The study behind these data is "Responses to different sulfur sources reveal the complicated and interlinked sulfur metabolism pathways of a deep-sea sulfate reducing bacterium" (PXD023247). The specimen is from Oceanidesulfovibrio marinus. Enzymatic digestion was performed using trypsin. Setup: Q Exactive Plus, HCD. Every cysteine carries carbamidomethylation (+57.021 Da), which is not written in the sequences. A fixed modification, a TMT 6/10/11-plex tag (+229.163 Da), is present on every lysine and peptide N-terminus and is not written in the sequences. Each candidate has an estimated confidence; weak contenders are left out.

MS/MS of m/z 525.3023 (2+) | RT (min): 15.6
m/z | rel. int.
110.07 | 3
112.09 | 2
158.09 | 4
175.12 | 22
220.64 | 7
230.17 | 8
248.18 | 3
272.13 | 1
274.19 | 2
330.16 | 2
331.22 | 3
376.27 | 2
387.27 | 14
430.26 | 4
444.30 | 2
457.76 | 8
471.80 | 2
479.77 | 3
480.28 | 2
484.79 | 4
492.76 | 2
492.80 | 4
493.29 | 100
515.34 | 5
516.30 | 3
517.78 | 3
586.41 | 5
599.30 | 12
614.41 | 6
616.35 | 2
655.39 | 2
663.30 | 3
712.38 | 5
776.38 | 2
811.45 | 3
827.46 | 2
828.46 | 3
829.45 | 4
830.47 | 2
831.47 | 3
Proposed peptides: {"TLAVM[+15.9949]NR": 0.99}
PTMs: oxidation on M5
Calculated mass: 1048.5902 Da
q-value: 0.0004
Precursor neutral mass: 1048.590 Da
Stretches of unproven order: M5-N6
Peak labels: 175.12: y1 | 230.17: whole tag | 614.41: b4 | 586.41: a4 | 515.34: b3 | 158.09: y1-NH3 | 516.30: p-H2O++ | 331.22: b1 | 112.09: immonium R-NH3 | 655.39: y6-CH4SO | 444.30: b2 | 272.13: y2-NH3